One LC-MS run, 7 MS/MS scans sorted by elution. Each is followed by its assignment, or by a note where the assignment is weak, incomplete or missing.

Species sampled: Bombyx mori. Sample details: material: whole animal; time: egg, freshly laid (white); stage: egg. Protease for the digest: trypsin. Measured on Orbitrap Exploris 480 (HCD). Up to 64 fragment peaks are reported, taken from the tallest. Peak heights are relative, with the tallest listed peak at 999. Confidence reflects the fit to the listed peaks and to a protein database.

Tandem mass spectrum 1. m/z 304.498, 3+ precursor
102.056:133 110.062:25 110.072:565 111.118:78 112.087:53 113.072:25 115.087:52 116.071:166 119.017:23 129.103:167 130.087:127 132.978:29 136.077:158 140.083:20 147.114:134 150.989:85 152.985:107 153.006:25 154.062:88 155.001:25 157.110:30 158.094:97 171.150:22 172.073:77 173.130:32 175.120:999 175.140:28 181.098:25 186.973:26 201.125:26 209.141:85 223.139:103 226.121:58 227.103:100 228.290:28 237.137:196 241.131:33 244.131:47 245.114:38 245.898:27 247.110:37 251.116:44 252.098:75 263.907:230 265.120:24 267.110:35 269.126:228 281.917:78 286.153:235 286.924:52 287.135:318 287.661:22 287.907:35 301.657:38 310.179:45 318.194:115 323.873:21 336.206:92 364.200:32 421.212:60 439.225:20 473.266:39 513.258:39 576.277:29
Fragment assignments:
y1 +K	147.11
y2 +Y	310.18
y3 +E	439.23
y4 +H	576.28
b2 +HV	237.14
b3 +V	336.21
b4 +H	473.27
b5(2+) +E	301.66
y1-H2O	129.10
y1-NH3	130.09
y3-H2O	421.21
b3-H2O	318.19
a2	209.14
imm E	102.06
imm H	110.07
imm Y	136.08
Interpretation: HVVHEYK 0.99
Elemental formula: C42H62N12O11
Calculated monoisotopic mass: 910.4661 Da
Cleavages seen: 5 of 6
Residues whose order the peaks leave open: H1-V2

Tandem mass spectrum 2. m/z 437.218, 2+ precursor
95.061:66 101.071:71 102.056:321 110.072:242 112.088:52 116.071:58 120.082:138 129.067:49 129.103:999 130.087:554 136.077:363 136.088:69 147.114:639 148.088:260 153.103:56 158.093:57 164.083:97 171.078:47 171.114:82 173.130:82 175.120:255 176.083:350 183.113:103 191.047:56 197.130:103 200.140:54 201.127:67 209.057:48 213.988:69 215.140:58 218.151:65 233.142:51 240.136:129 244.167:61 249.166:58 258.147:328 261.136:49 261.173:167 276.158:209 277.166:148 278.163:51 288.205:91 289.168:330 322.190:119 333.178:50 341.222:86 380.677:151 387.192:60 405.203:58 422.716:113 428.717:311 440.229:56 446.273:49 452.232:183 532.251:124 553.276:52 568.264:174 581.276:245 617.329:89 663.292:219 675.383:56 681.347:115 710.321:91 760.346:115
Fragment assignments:
y1 +R	175.12
y4 +DNQ	532.25
y5 +M	663.29
y6 +P	760.35
y6(2+)	380.68
y1-NH3	158.09
imm Q	101.07
imm R-NH3	112.09
Interpretation: LPMDNQR 0.90
Elemental formula: C35H60N12O12S
Calculated monoisotopic mass: 872.4174 Da
Cleavages seen: 4 of 6
Residues whose order the peaks leave open: D4-Q6

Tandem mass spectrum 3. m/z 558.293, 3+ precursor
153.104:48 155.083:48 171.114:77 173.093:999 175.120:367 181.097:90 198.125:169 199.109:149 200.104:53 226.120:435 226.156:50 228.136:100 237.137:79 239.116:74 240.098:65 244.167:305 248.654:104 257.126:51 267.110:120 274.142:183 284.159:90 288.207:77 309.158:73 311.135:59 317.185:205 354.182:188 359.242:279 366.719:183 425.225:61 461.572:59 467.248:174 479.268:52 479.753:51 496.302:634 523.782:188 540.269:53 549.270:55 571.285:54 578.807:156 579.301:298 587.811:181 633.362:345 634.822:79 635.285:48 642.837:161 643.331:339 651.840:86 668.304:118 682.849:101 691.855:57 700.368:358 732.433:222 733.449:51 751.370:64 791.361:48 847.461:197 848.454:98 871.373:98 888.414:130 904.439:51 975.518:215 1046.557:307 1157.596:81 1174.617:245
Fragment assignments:
y1 +R	175.12
y2 +L	288.21
y3 +A	359.24
y4 +H	496.30
y4(2+)	248.65
y5 +H	633.36
y5(2+)	317.19
y6 +V	732.43
y6(2+)	366.72
y7 +D	847.46
y8 +Q	975.52
y9 +A	1046.56
y9(2+)	523.78
y10 +Q	1174.62
y10(2+)	587.81
y11(2+) +Q	651.84
y12(2+) +P	700.37
y12(3+)	467.25
b2 +TA	173.09
b3 +T	274.14
y8-NH3(2+)	479.75
y10-NH3	1157.60
y10-H2O(2+)	578.81
y10-NH3(2+)	579.30
y11-H2O(2+)	642.84
y11-NH3(2+)	643.33
y12-NH3(2+)	691.86
b2-H2O	155.08
internal-TP-CO	171.11
internal-TP-H2O	181.10
internal-PQ-CO	198.13
internal-TP	199.11
internal-QA	200.10
internal-PQ	226.12
internal-VH	237.14
internal-QQ	257.13
internal-PQQ	354.18
internal-PQQAQD	668.30
Interpretation: TATPQQAQDVHHALR 0.99
Elemental formula: C70H113N25O23
Calculated monoisotopic mass: 1671.8441 Da
Cleavages seen: 13 of 14
Residues whose order the peaks leave open: T1-A2

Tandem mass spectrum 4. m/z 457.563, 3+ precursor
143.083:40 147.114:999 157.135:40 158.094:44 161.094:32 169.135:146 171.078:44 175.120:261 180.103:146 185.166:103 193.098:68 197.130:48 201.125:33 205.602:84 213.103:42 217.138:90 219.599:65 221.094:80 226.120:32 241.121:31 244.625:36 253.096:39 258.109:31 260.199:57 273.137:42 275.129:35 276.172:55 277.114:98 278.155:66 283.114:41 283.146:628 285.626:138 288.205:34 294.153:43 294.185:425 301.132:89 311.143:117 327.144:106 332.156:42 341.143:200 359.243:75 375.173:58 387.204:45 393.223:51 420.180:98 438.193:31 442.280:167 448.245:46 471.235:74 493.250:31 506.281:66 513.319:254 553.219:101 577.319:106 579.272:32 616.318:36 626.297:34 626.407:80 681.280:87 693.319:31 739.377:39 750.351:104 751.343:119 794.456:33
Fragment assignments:
y1 +R	175.12
y2 +L	288.21
y3 +A	359.24
y4 +M[Oxidation]	506.28
y5 +A	577.32
b2 +HY	301.13
b3 +H	438.19
b3(2+)	219.60
b4 +D	553.22
b4(2+)	277.11
b5 +Q	681.28
b5(2+)	341.14
y1-NH3	158.09
y4-CH4SO	442.28
y5-CH4SO	513.32
y6-CH4SO	626.41
b3-H2O	420.18
a2	273.14
Interpretation: HYHDQLAM[Oxidation]ALR 0.99
Elemental formula: C59H91N19O17S
Calculated monoisotopic mass: 1369.6561 Da
Cleavages seen: 9 of 10
Residues whose order the peaks leave open: H1-Y2

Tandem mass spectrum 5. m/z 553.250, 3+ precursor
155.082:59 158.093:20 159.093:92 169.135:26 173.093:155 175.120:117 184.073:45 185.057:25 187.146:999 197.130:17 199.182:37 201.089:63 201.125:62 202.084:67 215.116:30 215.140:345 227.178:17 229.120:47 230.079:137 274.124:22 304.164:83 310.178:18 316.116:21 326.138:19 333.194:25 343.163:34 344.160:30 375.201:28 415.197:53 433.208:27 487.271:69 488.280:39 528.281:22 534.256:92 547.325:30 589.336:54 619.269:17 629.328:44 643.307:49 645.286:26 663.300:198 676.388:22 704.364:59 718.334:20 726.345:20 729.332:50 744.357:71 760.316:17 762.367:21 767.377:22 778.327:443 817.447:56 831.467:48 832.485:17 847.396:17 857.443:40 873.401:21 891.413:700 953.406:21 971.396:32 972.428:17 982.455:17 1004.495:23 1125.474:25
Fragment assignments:
y2 +WK	333.19
y4 +PG	487.27
y10(2+)	643.31
y12(2+) +GD	729.33
b2 +AE	201.09
a2	173.09
imm W	159.09
Interpretation: AEGDYRDNYSPGWK 0.90
Elemental formula: C73H100N20O25
Calculated monoisotopic mass: 1656.7168 Da
Cleavages seen: 4 of 13
Residues whose order the peaks leave open: A1-E2, G3-D4, Y5-S10, P11-G12, W13-K14
Apparently also in the isolation window: TLLDETEER/2 at m/z 553.28, with y1 175.12, b2 215.14, y2 304.16, y3 433.21, y4 534.26, y5 663.30, y6 778.33, y7 891.41, y8 1004.50

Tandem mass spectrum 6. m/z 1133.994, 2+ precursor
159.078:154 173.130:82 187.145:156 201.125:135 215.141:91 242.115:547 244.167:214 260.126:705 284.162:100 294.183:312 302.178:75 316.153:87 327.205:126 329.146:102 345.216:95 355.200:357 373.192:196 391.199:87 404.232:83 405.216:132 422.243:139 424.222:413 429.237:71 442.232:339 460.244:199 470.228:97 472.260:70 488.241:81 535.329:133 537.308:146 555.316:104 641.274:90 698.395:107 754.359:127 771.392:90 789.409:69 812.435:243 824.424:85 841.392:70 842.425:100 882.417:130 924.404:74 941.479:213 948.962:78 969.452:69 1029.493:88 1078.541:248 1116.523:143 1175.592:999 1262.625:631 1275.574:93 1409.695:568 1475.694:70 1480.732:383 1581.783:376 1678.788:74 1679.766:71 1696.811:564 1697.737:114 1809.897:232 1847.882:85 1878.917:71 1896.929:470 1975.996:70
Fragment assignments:
y2 +PK	244.17
y4 +TD	460.24
y8	924.40
b4	391.20
y4-H2O	442.23
b4-H2O	373.19
b5-H2O	472.26
Interpretation: AAFTVSLDDMEYGYDETDPK 0.60; anything else 0.40

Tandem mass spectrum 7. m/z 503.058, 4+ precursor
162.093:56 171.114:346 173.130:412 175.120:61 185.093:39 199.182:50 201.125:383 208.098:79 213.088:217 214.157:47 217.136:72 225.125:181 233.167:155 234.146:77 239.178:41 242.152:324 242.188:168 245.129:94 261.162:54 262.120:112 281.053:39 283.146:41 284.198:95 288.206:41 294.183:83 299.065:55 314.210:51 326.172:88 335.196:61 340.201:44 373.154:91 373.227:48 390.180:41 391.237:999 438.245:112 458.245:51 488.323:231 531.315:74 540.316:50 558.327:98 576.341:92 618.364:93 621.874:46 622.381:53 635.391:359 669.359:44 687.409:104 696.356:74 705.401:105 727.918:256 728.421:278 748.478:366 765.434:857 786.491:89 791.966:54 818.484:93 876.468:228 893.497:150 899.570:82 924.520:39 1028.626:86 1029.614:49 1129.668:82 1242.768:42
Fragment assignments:
y2 +SK	234.15
y3 +T	335.20
y5 +PV	531.32
y6 +R	687.41
y7 +V	786.49
y8 +L	899.57
y9 +E	1028.63
y10 +T	1129.67
y11 +L	1242.77
y11(2+)	621.87
y13(2+) +PD	727.92
y14(2+) +K	791.97
b2 +IS	201.13
b3 +L	314.21
a2	173.13
internal-PDL	326.17
y11(2+) 13C	622.38
y13(2+) 13C	728.42
Interpretation: ISLLKPDLTELVRPVTSK 0.99
Elemental formula: C91H161N23O27
Calculated monoisotopic mass: 2008.1932 Da
Cleavages seen: 13 of 17
Residues whose order the peaks leave open: I1-S2, P6-D7, P14-V15, S17-K18